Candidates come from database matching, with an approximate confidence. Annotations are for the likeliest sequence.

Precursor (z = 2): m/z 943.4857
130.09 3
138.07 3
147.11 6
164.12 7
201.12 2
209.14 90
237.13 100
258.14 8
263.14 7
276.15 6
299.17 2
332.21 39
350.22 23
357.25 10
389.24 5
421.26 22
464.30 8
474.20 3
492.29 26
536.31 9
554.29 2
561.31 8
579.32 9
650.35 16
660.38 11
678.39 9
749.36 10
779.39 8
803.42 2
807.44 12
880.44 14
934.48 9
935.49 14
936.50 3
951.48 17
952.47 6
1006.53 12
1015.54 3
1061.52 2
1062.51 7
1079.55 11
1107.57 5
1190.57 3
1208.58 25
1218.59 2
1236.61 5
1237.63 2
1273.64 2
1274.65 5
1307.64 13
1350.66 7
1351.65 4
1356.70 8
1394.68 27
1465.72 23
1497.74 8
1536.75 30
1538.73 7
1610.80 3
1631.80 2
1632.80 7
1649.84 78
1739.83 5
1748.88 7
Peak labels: 147.11: y(1) +K; 276.15: y(2) +E; 389.24: y(3) +L; 536.31: y(4) +F; 650.35: y(5) +N; 779.39: y(6) +E; 880.44: y(7) +T; 951.48: y(8) +A; 1079.55: y(9) +Q; 1208.58: y(10) +E; 1307.64: y(11) +V; 1394.68: y(12) +S; 1465.72: y(13) +A; 1536.75: y(14) +A; 1649.84: y(15) +L; 1748.88: y(16) +V; 237.13: b(2) +HV; 350.22: b(3) +L; 421.26: b(4) +A; 492.29: b(5) +A; 579.32: b(6) +S; 678.39: b(7) +V; 807.44: b(8) +E; 935.49: b(9) +Q; 1006.53: b(10) +A; 1107.57: b(11) +T; 554.29: b(11)^2; 1236.61: b(12) +E; 1350.66: b(13) +N; 1497.74: b(14) +F; 749.36: b(14)^2; 1610.80: b(15) +L; 1739.83: b(16) +E; 130.09: y(1)-17; 258.14: y(2)-18; 1061.52: y(9)-18; 1062.51: y(9)-17; 1190.57: y(10)-18; 1631.80: y(15)-18; 1632.80: y(15)-17; 332.21: b(3)-18; 561.31: b(6)-18; 660.38: b(7)-18; 1218.59: b(12)-18; 209.14: a(2); 464.30: a(5); 934.48: precursor-18^2
Possible peptides:
  HVLAASVEQATENFLEK (0.99)
Modifications: none; Formula: C83H132N22O28; Neutral mass: 1884.957 Da

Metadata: Source species: Homo sapiens. Conditions of this sample: run type: fraction series; strain: Hep3B; material: cells; health: hepatocellular carcinoma; method: Q Exactive, data-dependent LC-MS/MS; fraction: fraction 7. Tandem mass spectra were obtained by HCD.